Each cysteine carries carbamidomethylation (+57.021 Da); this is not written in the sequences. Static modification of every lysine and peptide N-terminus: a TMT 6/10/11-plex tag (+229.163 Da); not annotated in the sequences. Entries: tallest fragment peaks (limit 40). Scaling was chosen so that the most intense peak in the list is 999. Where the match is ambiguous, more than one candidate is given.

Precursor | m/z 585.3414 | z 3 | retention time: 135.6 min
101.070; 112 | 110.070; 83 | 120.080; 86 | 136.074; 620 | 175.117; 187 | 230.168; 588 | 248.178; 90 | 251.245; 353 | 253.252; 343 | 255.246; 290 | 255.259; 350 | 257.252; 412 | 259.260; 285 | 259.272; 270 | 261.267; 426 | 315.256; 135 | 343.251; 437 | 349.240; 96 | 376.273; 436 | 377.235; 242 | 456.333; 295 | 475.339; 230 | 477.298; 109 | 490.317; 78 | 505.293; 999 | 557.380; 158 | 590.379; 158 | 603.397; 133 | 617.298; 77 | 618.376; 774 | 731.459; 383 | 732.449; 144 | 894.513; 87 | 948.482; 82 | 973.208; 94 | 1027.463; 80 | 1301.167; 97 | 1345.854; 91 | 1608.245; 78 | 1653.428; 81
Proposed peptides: {"FQILYQEQVK": "near certain"}
Monoisotopic mass: 1753.0180 Da | Precursor mass error: -8.9 ppm | Intensity explained: 50% | From protein: Mitochondrial fission 1 protein (MGAL_10B041287, A0A8B6H8V1) | Residues: 17-26 | Taxon: Mytilus galloprovincialis
Peak labels: 101.070 = Imm-Q, 120.080 = Imm-F, 136.074 = Imm-Y, 230.168 = cleaved tag, 349.240 = a1, 376.273 = y1, 377.235 = b1, 475.339 = y2, 477.298 = a2, 505.293 = b2, 590.379 = a3, 603.397 = y3, 618.376 = b3, 731.459 = b4, 894.513 = b5

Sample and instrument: The sample is from Mytilus galloprovincialis. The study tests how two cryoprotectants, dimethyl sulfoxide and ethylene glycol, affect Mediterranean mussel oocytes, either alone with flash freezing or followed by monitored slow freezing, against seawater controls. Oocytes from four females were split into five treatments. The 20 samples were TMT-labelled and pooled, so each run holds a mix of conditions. Sample conditions: material: oocytes; multiplexed conditions: seawater control, DMSO 1.5 M, ethylene glycol 1.5 M, each cryoprotectant with flash freezing or monitored slow freezing; fraction: 7. Proteins were digested with trypsin. Measured on LTQ Orbitrap Elite.